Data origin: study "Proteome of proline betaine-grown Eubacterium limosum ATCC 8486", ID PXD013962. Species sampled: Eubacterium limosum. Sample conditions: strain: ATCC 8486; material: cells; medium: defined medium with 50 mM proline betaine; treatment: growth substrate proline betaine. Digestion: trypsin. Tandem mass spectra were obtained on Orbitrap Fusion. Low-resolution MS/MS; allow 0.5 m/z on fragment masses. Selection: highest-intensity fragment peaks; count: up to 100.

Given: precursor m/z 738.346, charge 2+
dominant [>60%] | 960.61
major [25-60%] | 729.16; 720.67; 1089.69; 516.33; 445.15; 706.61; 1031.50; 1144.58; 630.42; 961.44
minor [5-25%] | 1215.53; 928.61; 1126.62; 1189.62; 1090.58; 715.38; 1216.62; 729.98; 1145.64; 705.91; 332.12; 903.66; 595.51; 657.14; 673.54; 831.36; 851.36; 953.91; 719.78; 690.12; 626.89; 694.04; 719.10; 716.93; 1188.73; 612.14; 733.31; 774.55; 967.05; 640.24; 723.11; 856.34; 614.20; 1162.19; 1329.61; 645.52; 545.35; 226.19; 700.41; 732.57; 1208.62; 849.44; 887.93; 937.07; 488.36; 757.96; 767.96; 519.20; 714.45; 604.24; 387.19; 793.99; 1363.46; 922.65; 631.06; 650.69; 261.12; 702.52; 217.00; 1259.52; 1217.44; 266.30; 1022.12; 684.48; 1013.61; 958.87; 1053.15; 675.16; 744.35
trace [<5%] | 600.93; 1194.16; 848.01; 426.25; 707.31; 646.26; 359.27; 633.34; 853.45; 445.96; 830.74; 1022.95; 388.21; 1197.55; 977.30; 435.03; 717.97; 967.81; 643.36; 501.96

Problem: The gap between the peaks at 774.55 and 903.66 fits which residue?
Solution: The residue mass of glutamate (E) is 129.04, which matches the gap of 129.11.

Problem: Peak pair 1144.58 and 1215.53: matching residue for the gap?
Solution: The two peaks differ by 70.95; this matches alanine (A), residue mass 71.04.

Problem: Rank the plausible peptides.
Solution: SEAVEGEEEALANK
Posterior probability: 0.99

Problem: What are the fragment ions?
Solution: 261.12 = y2; 332.12 = y3; 359.27 = a4; 387.19 = b4; 445.15 = y4; 445.96 = y4 13C; 488.36 = a5; 516.33 = b5 or y5; 630.42 = y12^2+; 645.52 = y6; 684.48 = b7-H2O; 702.52 = b7; 729.16 = prec-H2O^2+; 774.55 = y7; 831.36 = b8; 903.66 = y8; 960.61 = y9; 961.44 = y9 13C; 1013.61 = b10-H2O; 1031.50 = b10; 1089.69 = y10; 1090.58 = y10 13C; 1126.62 = b11-H2O; 1144.58 = b11; 1145.64 = b11 13C; 1188.73 = y11; 1197.55 = b12-H2O; 1215.53 = b12; 1216.62 = b12 13C; 1329.61 = b13